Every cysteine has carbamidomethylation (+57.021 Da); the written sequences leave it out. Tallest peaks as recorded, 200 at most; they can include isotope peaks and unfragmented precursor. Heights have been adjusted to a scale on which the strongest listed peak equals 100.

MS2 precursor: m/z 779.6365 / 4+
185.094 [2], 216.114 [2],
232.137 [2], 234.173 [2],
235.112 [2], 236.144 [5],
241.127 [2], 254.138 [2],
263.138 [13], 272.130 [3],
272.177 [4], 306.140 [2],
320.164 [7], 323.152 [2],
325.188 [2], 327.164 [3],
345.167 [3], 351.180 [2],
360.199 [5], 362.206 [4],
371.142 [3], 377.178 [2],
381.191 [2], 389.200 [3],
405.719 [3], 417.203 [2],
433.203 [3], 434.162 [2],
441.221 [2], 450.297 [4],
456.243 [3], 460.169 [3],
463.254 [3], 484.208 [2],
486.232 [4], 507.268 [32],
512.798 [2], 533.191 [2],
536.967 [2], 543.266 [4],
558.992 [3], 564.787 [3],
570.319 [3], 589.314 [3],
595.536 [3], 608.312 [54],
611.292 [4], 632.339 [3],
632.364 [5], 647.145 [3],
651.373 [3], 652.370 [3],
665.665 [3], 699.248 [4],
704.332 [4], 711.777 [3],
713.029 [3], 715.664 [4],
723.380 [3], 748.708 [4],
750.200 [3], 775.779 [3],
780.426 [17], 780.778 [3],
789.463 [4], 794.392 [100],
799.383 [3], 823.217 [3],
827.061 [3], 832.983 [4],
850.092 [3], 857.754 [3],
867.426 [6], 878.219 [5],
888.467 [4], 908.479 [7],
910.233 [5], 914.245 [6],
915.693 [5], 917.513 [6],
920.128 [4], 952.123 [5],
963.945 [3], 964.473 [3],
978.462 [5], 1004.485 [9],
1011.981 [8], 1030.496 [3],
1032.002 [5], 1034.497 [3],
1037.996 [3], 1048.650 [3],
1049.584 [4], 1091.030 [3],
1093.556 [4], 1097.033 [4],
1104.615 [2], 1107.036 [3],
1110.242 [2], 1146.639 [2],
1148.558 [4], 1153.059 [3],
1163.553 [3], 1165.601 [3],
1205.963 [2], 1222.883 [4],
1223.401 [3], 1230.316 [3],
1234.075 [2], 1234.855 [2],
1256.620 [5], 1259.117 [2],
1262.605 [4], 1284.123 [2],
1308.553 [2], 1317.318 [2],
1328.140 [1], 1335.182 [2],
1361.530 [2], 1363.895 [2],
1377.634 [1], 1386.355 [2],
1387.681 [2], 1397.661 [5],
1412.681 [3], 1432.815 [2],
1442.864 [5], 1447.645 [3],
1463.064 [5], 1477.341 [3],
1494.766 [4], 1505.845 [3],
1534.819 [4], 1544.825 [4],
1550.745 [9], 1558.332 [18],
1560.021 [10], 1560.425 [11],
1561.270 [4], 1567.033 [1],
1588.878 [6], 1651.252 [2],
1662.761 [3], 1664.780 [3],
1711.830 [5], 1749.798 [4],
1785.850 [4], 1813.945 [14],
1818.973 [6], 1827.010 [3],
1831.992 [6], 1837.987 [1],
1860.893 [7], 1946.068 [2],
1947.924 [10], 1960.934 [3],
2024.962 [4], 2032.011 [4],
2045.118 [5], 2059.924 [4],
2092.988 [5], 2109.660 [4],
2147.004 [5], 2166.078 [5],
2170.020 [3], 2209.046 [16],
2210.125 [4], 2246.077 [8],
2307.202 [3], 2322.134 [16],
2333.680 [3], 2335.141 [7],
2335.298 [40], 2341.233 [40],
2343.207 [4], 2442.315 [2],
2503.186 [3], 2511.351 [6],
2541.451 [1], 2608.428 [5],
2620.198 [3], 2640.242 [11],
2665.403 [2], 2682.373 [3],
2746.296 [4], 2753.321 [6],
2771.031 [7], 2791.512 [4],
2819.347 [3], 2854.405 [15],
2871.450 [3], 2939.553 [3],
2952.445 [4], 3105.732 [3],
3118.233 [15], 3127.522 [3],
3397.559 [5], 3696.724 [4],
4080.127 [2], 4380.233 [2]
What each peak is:
y2 +GR: 232.137
y3 +Q: 360.199
y4 +F: 507.268
y4++: 254.138
y5 +T: 608.312
y6 +W: 794.392
y8 +WL: 1093.556
y9 +Y: 1256.620
y16++: 1004.485
y19++ +SWW: 1234.075
y24: 2952.445
b2 +YV: 263.138
b3 +V: 362.206
b4 +T: 463.254
b17++: 1011.981
b18 +W: 2209.046
b19 +L: 2322.134
b19-NH3++: 1153.059
TFQ internal: 377.178
Proposed peptide: YVVTSVSWWSHKVDNAYWLWTFQGR
Confidence: fairly high
Error: +0.9 ppm
Share of listed intensity explained: 26%
From protein: Eukaryotic translation initiation factor 3 subunit B (Eif3b, Q8JZQ9)
Protein's organism: Mus musculus

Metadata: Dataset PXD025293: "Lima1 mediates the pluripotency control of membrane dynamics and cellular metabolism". The specimen is from Mus musculus. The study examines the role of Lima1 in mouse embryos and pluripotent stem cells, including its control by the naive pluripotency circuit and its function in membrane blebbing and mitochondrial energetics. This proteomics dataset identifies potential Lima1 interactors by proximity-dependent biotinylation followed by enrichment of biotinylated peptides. Sample details: treatment: proximity-dependent biotinylation of Lima1 interactors; extract: anti-biotin antibody enrichment of biotinylated peptides. Proteins were proteolysed with trypsin. Instrument: timsTOF Pro. The software merged each recognised isotope cluster into one peak at charge 1.